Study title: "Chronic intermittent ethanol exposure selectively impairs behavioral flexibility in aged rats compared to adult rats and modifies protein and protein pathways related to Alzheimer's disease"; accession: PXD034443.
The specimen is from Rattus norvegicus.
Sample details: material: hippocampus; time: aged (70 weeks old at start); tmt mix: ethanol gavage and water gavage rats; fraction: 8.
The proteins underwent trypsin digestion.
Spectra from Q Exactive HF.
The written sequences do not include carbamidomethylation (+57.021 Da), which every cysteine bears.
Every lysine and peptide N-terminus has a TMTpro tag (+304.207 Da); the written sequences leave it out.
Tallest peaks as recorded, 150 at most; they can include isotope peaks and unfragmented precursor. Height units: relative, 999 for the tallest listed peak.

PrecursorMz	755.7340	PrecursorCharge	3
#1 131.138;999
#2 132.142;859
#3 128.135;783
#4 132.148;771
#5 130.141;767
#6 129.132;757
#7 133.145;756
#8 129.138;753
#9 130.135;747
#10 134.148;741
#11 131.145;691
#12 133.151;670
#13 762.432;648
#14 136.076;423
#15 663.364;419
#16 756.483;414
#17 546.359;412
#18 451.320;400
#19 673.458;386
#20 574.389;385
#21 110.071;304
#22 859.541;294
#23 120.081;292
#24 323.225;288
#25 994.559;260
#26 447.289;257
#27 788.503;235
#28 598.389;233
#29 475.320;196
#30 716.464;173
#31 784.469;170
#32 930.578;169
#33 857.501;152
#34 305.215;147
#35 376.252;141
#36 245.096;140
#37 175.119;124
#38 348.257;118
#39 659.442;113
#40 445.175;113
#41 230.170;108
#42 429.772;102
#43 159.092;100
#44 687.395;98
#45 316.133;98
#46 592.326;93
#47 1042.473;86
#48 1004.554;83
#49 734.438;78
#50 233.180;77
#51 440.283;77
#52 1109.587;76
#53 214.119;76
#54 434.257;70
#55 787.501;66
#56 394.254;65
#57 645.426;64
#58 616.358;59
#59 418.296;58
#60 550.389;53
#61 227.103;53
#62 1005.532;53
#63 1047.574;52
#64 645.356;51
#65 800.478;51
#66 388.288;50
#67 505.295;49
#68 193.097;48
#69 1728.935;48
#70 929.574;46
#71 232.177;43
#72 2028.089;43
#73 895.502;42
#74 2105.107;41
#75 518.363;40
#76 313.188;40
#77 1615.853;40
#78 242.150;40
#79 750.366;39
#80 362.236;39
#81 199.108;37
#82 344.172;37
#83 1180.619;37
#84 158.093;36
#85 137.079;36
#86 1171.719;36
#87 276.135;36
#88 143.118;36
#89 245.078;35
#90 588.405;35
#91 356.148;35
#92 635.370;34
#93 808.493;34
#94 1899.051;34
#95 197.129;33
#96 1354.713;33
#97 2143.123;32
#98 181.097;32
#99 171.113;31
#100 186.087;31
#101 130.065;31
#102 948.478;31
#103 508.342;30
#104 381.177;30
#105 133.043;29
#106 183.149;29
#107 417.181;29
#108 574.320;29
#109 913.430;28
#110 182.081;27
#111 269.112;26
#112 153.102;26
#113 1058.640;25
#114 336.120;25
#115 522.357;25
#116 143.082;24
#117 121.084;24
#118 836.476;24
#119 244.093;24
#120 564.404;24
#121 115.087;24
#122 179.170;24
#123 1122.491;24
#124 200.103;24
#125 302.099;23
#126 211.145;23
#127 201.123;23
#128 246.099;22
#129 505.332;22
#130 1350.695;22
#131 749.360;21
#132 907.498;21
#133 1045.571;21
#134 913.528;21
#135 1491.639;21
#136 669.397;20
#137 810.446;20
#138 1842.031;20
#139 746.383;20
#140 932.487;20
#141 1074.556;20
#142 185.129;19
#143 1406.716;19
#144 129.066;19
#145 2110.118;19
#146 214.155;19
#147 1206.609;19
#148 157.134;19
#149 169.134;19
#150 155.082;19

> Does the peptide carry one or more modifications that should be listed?
Yes, this peptide carries oxidation on M7.

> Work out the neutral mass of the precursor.
Using (m/z − 1.00728) × 3, the mass is 2264.180 Da.

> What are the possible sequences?
#1 EASAVPM(+15.99)AEFQWFK	probable, 95%

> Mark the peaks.
451.32: y1; 598.39: y2; 784.47: y3; 1406.72: y8; 434.26: b1; 505.30: b2; 592.33: b3; 663.36: b4; 762.43: b5; 1206.61: b9; 895.50: y4-NH3; 574.32: b3-H2O; 645.36: b4-H2O; 635.37: a4; 734.44: a5; 316.13: int. PM(+15.99)A; 445.18: int. PM(+15.99)AE; 120.08: immonium F; 159.09: immonium W; 305.22: cleaved tag; 128.14: reporter; 129.13: reporter; 129.14: reporter; 130.14: reporter; 130.14: reporter; 131.14: reporter; 131.15: reporter; 132.14: reporter; 132.15: reporter; 133.15: reporter; 133.15: reporter; 134.15: reporter; 121.08: immonium F M+1

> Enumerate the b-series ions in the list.
b1, b2, b3, b4, b5 and b9.

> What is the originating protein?
Opioid-binding protein/cell adhesion molecule (Opcml, P32736), residues 245 to 258.